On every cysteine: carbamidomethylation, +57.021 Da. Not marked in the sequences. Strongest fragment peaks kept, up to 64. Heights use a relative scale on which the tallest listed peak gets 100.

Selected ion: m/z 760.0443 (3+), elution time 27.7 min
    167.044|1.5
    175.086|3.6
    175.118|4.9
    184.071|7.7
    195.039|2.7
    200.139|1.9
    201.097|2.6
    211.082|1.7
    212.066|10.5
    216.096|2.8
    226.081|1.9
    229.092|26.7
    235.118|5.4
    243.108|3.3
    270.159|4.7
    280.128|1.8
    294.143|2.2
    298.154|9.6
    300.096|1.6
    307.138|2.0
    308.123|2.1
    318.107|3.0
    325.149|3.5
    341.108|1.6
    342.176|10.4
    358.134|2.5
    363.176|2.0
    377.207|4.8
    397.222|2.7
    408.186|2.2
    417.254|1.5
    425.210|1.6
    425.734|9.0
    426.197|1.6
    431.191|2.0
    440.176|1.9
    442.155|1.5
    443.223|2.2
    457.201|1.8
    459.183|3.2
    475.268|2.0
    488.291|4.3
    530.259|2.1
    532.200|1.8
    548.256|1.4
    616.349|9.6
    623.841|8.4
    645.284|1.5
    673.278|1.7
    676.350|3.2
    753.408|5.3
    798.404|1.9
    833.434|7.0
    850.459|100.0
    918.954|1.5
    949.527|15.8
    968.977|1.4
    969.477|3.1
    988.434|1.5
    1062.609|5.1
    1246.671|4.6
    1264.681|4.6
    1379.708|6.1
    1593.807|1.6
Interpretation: NNLTNQDVDW[Oxidation]LVPHQANKR
How sure: 90%
Cleavages seen: 14 of 18 | Protein: Beta-ketoacyl-[acyl-carrier-protein] synthase III (fabH, A5FM89) | Taxon: Flavobacterium johnsoniae
Fragment assignments: 175.118 -> y1 | 201.097 -> a2 | 211.082 -> b2-H2O | 212.066 -> b2-NH3 | 216.096 -> int TN | 229.092 -> b2 | 235.118 -> int PH | 243.108 -> int NQ | 318.107 -> int DW[Oxidation] | 325.149 -> b3-NH3 | 342.176 -> b3 | 358.134 -> int NQD | 363.176 -> int PHQ | 377.207 -> y6++ | 417.254 -> y3 | 425.210 -> b4-H2O | 425.734 -> y7++ | 426.197 -> b4-NH3 | 431.191 -> int DW[Oxidation]L | 443.223 -> b4 | 457.201 -> int NQDV | 459.183 -> int TNQD | 475.268 -> y8++ | 488.291 -> y4 | 530.259 -> int VDW[Oxidation]L | 532.200 -> int DVDW[Oxidation] | 548.256 -> int PHQAN | 616.349 -> y5 | 676.350 -> int PHQANK | 753.408 -> y6 | 833.434 -> y7-NH3 | 850.459 -> y7 | 949.527 -> y8 | 968.977 -> y16++ | 969.477 -> y16++ M+1 | 1062.609 -> y9 | 1264.681 -> y10 | 1379.708 -> y11 | 1593.807 -> y13

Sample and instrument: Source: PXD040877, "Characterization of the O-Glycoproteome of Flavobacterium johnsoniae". Sampled organism(s): Flavobacterium johnsoniae UW101. The sample: strain: UW101; material: soluble fraction; extract: SDS-PAGE gel bands, trypsin digest. The sample was digested using trypsin. Spectra were acquired on Orbitrap Fusion Lumos.